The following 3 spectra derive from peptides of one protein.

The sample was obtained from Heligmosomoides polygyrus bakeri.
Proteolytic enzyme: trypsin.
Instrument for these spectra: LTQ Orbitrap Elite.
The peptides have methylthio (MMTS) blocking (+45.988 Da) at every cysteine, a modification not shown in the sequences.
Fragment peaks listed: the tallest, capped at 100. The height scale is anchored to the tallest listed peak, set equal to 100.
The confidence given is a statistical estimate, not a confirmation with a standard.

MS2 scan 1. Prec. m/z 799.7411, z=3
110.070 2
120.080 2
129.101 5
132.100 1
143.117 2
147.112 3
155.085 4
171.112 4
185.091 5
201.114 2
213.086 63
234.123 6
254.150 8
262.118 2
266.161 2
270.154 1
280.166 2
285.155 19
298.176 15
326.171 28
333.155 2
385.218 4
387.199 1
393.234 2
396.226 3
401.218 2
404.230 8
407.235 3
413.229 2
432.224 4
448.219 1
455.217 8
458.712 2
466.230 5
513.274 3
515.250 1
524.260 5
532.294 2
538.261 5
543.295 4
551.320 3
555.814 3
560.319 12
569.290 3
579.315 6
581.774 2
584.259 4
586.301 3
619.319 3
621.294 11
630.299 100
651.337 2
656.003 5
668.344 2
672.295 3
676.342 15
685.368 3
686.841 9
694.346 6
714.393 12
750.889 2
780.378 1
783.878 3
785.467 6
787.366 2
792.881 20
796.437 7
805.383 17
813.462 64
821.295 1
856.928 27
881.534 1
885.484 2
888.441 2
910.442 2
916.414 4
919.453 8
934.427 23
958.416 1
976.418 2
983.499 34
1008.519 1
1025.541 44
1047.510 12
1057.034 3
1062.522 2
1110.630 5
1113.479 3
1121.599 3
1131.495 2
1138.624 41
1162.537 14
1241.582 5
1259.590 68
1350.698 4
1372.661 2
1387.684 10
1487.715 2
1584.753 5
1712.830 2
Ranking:
* KVANFPGVPDIPDIEEGSFTHK 99%
Assignments: y11++ = 630.299, y11 = 1259.590, b8 = 813.462, PD internal = 213.086, b10 = 1025.541, b11 = 1138.624, PDI internal = 326.171, y8 = 934.427, y14++ = 792.881, VAN internal = 285.155, y7 = 805.383, y6 = 676.342, y10 = 1162.537, b7 = 714.393, y9 = 1047.510, b5 = 560.319, y11-H2O++ = 621.294, y12++ = 686.841, PDIE internal = 455.217, y17++ = 919.453, PGV internal = 254.150, b8-NH3 = 796.437, PGVPDI internal = 579.315, a8 = 785.467, NF-CO internal = 234.123, y11-H2O = 1241.582, PGVPD internal = 466.230, a11 = 1110.630, y1-H2O = 129.101, PD-CO internal = 185.091, y14 = 1584.753, y9++ = 524.260, b13 = 1350.698, VANF internal = 432.224, b5-NH3 = 543.295, VA internal = 171.112, y8-H2O = 916.414, y3 = 385.218, PDIEE internal = 584.259, y5 = 619.319, y1 = 147.112, y14-H2O++ = 783.878, b10++ = 513.274, b11-NH3 = 1121.599, b4-NH3 = 396.226, b8++ = 407.235, y7-H2O = 787.366, VA-CO internal = 143.117, ANF internal = 333.155, NF internal = 262.118, FPGV internal = 401.218, y17-H2O++ = 910.442, immonium F = 120.080, y8-H2O++ = 458.712, y10++ = 581.774, PDIPDI internal = 651.337, y2-H2O = 266.161, immonium H = 110.070, y9-H2O++ = 515.250, b10-NH3 = 1008.519

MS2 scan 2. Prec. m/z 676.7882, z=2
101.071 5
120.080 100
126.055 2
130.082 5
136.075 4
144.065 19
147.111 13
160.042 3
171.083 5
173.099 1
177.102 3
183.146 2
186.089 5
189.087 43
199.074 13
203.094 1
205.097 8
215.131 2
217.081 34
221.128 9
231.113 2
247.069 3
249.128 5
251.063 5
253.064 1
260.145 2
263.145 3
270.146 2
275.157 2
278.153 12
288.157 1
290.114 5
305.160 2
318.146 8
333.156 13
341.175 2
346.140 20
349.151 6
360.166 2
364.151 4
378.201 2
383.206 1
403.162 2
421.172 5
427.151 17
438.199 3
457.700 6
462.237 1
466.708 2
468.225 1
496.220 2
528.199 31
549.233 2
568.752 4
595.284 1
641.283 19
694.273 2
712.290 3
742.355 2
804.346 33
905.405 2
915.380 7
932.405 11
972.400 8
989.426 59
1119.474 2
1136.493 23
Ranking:
* DTFGQYLTCMK 99%
Assignments: immonium F = 120.080, y8 = 989.426, a2 = 189.087, b2 = 217.081, y6 = 804.346, y4 = 528.199, y9 = 1136.493, b3-H2O = 346.140, y5 = 641.283, y3 = 427.151, b2-H2O = 199.074, FGQ internal = 333.156, y1 = 147.111, y2 = 278.153, y7 = 932.405, FG internal = 205.097, y8-NH3 = 972.400, y7-NH3 = 915.380, y7-H2O++ = 457.700, GQY internal = 349.151, immonium Q = 101.071, GQ internal = 186.089, b4 = 421.172, immonium Y = 136.075, b3 = 364.151, y9++ = 568.752, FG-CO internal = 177.102, b6 = 712.290, FGQY internal = 496.220, YLT internal = 378.201, b5 = 549.233, b4-H2O = 403.162, y9-NH3 = 1119.474, y2-H2O = 260.145, y7++ = 466.708, GQYL internal = 462.237

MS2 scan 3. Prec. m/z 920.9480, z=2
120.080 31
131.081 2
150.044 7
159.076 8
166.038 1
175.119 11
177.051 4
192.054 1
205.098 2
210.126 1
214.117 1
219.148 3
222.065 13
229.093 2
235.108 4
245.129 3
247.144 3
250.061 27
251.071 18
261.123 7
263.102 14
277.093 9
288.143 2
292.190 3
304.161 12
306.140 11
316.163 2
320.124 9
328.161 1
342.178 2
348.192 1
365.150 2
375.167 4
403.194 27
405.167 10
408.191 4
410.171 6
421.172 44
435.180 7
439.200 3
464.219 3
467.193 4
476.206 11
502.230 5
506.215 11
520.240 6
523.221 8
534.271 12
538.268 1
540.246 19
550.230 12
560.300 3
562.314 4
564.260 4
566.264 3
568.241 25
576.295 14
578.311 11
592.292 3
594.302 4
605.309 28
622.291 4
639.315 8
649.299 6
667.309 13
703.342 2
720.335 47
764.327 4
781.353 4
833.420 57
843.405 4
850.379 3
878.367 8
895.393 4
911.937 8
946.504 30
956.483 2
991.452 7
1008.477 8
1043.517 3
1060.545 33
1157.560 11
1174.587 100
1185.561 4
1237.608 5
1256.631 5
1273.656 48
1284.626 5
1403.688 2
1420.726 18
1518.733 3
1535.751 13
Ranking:
* TGFDFVNNLIDAMVER 99%
Assignments: y10 = 1174.587, y7 = 833.420, y11 = 1273.656, y6 = 720.335, b4 = 421.172, y9 = 1060.545, immonium F = 120.080, y8 = 946.504, y5 = 605.309, b5 = 568.241, a5 = 540.246, y12 = 1420.726, FD internal = 263.102, y13 = 1535.751, b6 = 667.309, y4 = 534.271, y2 = 304.161, b5-H2O = 550.230, y10-NH3 = 1157.560, y1 = 175.119, GFD internal = 320.124, b8-NH3 = 878.367, a6 = 639.315, b2 = 159.076, b9 = 1008.477, prec-H2O++ = 911.937, b9-NH3 = 991.452, b6-H2O = 649.299, FDF internal = 410.171, y11-NH3 = 1256.631, b8 = 895.393, b7-NH3 = 764.327, b7 = 781.353, FD-CO internal = 235.108, GFDF internal = 467.193, FV-CO internal = 219.148, y13-NH3 = 1518.733, y9-NH3 = 1043.517, FV internal = 247.144, y12-NH3 = 1403.688, GF internal = 205.098, NNL internal = 342.178, a2 = 131.081, NN internal = 229.093, VNN internal = 328.161, VN internal = 214.117

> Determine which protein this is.
Secreted protein (HPBE_LOCUS15233, A0A3P7ZP34).

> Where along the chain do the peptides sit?
DTFGQYLTCMK (25-35), KVANFPGVPDIPDIEEGSFTHK (139-160), TGFDFVNNLIDAMVER (339-354).

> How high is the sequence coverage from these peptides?
The sequence coverage is 49 of 366 residues, equal to 13%.